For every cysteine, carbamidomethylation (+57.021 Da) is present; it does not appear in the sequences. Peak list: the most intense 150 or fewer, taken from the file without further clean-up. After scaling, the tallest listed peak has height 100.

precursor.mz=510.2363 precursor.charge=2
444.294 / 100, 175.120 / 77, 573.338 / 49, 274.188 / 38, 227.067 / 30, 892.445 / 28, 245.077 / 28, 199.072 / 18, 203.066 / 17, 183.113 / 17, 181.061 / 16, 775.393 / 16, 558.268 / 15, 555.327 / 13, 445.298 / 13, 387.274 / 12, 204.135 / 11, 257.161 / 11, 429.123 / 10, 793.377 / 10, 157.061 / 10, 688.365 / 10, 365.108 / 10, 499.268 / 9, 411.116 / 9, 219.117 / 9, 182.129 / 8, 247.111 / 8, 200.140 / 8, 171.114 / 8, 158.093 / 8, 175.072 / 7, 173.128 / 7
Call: EDSDEGIVR [99%]
Molecular formula: C40H66N12O19
Precursor mass error: +1.3 ppm
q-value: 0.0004
Precursor neutral mass: 1018.458 Da
Order taken from the database: E1-D2
Marked peaks:
| m/z | ion |
|---|---|
| 175.120 | y1 |
| 274.188 | y2 |
| 387.274 | y3 |
| 444.294 | y4 |
| 573.338 | y5 |
| 688.365 | y6 |
| 775.393 | y7 |
| 245.077 | b2 |
| 158.093 | y1-NH3 |
| 257.161 | y2-NH3 |
| 555.327 | y5-H2O |
| 227.067 | b2-H2O |
| 429.123 | b4-H2O |
| 171.114 | internal-GI |
| 175.072 | internal-DS-CO |
| 203.066 | internal-DS |
| 445.298 | y4 iso1 |

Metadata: Experimental condition: organism: Thalassiosira pseudonana; strain: CCMP1335; material: whole cells; treatment: cobalt added (no zinc); time: log phase; medium: EDTA-buffered trace metal seawater medium. The proteins had been digested by trypsin. What were the spectra measured on? Q Exactive.